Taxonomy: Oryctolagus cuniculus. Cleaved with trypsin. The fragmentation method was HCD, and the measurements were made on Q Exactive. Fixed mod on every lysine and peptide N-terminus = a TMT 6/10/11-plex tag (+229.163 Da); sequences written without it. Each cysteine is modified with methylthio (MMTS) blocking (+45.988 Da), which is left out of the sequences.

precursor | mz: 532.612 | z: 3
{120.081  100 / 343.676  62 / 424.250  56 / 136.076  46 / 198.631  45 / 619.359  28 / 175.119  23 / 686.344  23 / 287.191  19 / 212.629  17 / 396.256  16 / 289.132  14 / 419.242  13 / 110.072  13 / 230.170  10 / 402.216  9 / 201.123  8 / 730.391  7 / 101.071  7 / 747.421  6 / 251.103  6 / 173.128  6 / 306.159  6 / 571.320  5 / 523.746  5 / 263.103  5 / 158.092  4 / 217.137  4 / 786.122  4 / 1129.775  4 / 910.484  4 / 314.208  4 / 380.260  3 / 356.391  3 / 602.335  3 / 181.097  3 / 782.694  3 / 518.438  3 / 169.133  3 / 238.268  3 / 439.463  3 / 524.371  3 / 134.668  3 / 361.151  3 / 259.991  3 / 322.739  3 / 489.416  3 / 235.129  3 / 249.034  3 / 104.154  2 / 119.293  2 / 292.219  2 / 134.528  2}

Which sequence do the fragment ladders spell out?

Precursor (3+) at m/z 532.612: neutral mass 1594.814 Da.

Here is the y series, read from the C-terminus and starting from water plus a proton (19.018):
y1 175.119: +156.101 = R
y2 306.159: +131.040 = M
y3 419.242: +113.083 = L/I
y5 619.359: +200.117 = a mass that would fit L/I + S, or T + V
y6 747.421: +128.062 = Q
y7 910.484: +163.063 = Y
Delta mass, final y ion to intact peptide (MH+): 685.34 = an open gap

b ions, from the N-terminus, starting at a proton (1.007):
b1 287.191: +286.184 = G with the terminal +229.16
b2 424.250: +137.059 = H
b3 571.320: +147.070 = F
b4 686.344: +115.024 = D

Together the steps give GHFDYQ[200.117]LMR, with each open stretch written as its mass. L stands for leucine or isoleucine, which have the same mass.

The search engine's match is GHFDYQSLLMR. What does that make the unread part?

The gap of 200.117 is SL, calculated 200.116.
Calculated mass 1594.813 Da; observed 1594.814 Da.

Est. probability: 0.99
Peaks accounted for: imm Q 101.071 | imm H 110.072 | imm F 120.081 | imm Y 136.076 | y1-NH3 158.092 | int. SL-CO 173.128 | y1 175.119 | int. SL 201.123 | b2^2 212.629 | whole tag 230.170 | int. FD 263.103 | b1 287.191 | y2-NH3 289.132 | y2 306.159 | int. SLL 314.208 | b4^2 343.676 | a2 396.256 | y3-NH3 402.216 | y3 419.242 | b2 424.250 | b7-H2O^2 523.746 | b3 571.320 | y5-NH3 602.335 | y5 619.359 | b4 686.344 | y6-NH3 730.391 | y6 747.421 | y7 910.484